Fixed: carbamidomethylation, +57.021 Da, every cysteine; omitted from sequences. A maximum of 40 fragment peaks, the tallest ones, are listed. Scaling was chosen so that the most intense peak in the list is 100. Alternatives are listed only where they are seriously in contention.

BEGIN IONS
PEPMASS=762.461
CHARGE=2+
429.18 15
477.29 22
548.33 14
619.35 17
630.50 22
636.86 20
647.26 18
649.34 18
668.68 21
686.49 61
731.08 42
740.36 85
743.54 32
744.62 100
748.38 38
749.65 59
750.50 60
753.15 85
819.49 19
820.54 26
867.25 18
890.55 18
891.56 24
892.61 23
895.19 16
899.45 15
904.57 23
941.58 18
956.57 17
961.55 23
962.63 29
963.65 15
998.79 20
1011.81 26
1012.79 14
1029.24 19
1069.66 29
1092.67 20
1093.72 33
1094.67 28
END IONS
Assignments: no ion series assigned
Rank 1: NLDSKVNIIPVIAK
Confidence: 0.70

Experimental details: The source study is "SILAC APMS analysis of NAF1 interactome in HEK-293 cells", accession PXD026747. Organism of origin: Homo sapiens. Sample details: strain: Flp-In T-REx 293; material: cells; time: 3 h induction. Digestion was done with trypsin. Acquired on LTQ Orbitrap Elite. Expect fragment mass errors of up to 0.5 m/z.